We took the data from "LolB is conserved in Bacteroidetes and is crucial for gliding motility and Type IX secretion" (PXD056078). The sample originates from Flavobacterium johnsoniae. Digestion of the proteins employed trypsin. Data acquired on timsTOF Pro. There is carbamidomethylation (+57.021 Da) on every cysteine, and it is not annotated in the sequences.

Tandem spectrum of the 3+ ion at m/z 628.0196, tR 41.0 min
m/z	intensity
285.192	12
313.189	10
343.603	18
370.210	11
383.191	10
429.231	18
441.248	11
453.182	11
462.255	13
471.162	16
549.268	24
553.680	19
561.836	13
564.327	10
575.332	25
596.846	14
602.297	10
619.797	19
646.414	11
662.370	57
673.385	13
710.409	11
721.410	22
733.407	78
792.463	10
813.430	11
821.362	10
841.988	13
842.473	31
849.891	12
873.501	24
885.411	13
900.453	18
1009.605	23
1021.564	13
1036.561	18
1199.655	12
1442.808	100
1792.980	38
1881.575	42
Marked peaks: 462.255 (y4), 662.370 (y6), 733.407 (y7), 721.410 (y13^2+), 841.988 (y15^2+), 313.189 (b3), 441.248 (b4), 873.501 (b8), 1036.561 (b9), 575.332 (b10^2+), 1792.980 (y16-18), 285.192 (a3), 370.210 (int. QLQ)
Assignment: AQLQPHVVYLALSSEVK, probability 0.99
Explained intensity: 39%; Backbone bonds with an ion: 8 of 16; Taxon: Flavobacterium johnsoniae; Neutral mass: 1881.037 Da; Order taken from the database: A1-Q2, P5-V8, L12-S13, S14-K17